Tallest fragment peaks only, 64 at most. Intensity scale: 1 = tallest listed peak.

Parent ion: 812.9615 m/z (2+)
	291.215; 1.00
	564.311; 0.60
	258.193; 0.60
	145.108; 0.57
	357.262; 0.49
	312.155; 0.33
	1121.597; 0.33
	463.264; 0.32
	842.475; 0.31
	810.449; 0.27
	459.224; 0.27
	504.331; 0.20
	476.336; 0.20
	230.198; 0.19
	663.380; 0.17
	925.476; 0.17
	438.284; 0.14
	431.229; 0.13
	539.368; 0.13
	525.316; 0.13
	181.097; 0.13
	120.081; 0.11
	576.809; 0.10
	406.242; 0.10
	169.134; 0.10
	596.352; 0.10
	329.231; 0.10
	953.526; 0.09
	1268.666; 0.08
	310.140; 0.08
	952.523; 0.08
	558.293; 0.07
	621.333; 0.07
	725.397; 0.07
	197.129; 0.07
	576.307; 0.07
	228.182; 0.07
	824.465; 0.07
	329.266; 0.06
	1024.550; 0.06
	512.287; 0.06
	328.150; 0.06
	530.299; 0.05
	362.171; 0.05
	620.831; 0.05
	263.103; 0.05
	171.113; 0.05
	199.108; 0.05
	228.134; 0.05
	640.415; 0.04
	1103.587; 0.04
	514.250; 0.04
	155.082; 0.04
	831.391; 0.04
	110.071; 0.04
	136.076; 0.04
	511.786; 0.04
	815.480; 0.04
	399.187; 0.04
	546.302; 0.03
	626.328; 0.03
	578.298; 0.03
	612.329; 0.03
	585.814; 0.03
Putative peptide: [iTRAQ4plex]-IVFPVDFVTGDK[iTRAQ4plex]
Posterior probability: 0.99
Also possible: none
Mods: an iTRAQ 4-plex tag on the N-terminus and an iTRAQ 4-plex tag on K12
Calculated monoisotopic mass: 1623.9116 Da
Precursor error: -1.9 ppm
Explained intensity: 72%
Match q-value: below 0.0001
Source protein: Phosphoglycerate kinase 2 (Pgk2, P09041)
Protein positions: 280-291
Protein's organism: Mus musculus
Ion assignments:
ion	m/z
imm. F	120.081
tag ion	145.108
internal-PV-28	169.134
internal-PV	197.129
a1	230.198
b1	258.193
internal-DF	263.103
y1	291.215
internal-PVD	312.155
a2	329.266
b2	357.262
internal-VDF	362.171
y2	406.242
internal-FPVD	459.224
y3	463.264
a3	476.336
b3	504.331
y4-18	546.302
internal-PVDFV	558.293
y4	564.311
y10-17^2+	626.328
y5	663.380
y6	810.449
b6	815.480
y7	925.476
y8	1024.550
y9-18	1103.587
y9	1121.597
y10	1268.666

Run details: The origin of the sample is Mus musculus. The sample: material: sperm; itraq mix: Cmtm4 knockout and wild type. Proteolysis was carried out with trypsin. Acquired on Q Exactive.